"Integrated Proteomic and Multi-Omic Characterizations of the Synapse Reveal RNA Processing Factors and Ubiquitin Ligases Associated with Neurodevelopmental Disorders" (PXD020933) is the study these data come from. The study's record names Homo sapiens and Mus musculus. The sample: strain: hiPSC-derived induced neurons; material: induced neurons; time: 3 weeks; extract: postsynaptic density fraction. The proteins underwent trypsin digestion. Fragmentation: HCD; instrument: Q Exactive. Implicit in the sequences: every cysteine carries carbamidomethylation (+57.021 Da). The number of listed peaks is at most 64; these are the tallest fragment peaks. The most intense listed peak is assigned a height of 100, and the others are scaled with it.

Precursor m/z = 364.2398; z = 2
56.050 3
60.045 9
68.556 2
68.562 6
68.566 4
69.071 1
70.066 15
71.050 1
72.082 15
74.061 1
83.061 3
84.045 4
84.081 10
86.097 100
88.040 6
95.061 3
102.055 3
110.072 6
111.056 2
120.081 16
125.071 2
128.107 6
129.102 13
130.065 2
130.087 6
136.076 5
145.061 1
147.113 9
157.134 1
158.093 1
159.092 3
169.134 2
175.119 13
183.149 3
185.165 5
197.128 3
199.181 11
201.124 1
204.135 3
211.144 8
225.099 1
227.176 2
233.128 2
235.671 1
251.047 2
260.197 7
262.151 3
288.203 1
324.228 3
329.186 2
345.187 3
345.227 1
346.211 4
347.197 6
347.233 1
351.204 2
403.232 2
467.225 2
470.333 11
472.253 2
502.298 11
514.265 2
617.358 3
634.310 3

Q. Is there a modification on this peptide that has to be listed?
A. The answer is no.

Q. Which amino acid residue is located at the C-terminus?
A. K, that is, lysine.

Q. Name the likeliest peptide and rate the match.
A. SGIPIIK
Confidence: 85%
Other candidates: SGLPLIK - 10%
Mass alone cannot separate the I and L versions.

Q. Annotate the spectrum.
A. y1+ (147.11) | y2+ (260.20) | y4+ (470.33) | y4++ (235.67) | b2+ (145.06) | y1-H2O+ (129.10) | y1-NH3+ (130.09) | a1+ (60.05) | int(IP-CO) (183.15) | int(II-CO) (199.18) | int(IP) (211.14) | int(II) (227.18) | int(IPI) (324.23) | imm. P (70.07) | imm. K-NH3 (84.08) | imm. L/I (86.10)

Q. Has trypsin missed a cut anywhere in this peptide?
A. No.

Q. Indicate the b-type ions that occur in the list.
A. b2.

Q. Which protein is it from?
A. Son of sevenless homolog 2 (SOS2, Q07890, Homo sapiens), residues 594 to 600 (not unique: other genes encoding it, 3).